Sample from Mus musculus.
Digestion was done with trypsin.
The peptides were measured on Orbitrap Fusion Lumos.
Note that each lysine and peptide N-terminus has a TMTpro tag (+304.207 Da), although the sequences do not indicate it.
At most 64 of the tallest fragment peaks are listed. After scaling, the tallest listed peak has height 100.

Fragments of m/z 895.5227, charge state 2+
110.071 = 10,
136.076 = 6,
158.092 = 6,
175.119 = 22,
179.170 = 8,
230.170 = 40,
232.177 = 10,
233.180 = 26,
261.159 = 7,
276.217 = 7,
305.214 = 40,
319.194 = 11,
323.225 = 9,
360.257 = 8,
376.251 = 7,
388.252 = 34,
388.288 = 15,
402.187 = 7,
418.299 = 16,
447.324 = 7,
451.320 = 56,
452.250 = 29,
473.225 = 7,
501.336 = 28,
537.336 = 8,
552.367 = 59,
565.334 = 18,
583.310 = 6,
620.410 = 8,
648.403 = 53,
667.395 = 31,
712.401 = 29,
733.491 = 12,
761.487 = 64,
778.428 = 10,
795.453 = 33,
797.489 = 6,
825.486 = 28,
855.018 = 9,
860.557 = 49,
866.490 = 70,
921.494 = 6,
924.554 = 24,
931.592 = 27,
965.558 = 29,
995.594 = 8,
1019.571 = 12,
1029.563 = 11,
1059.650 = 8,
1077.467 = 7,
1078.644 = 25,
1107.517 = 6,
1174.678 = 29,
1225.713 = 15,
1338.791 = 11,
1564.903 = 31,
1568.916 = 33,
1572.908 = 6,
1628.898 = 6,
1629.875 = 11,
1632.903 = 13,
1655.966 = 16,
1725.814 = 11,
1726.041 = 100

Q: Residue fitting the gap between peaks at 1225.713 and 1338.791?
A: They sit 113.078 apart, and that matches leucine or isoleucine (L/I) (residue mass 113.084).

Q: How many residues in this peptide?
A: A total of 10 residues.

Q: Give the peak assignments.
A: 451.320 y1 +K, 552.367 y2 +T, 667.395 y3 +D, 795.453 y4 +Q, 866.490 y5 +A, 965.558 y6 +V, 1078.644 y7 +L, 1225.713 y8 +F, 1338.791 y9 +L, 452.250 b1 +M[Oxidation], 565.334 b2 +L, 712.401 b3 +F, 825.486 b4 +L, 924.554 b5 +V, 995.594 b6 +A, 778.428 y4-NH3, 501.336 b2-CH4SO, 648.403 b3-CH4SO, 761.487 b4-CH4SO, 860.557 b5-CH4SO, 931.592 b6-CH4SO, 1059.650 b7-CH4SO, 1174.678 b8-CH4SO, 537.336 a2, 797.489 a4, 305.214 cleaved tag

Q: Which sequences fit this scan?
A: M[Oxidation]LFLVAQDTK
Confidence: 99%
Not ruled out: none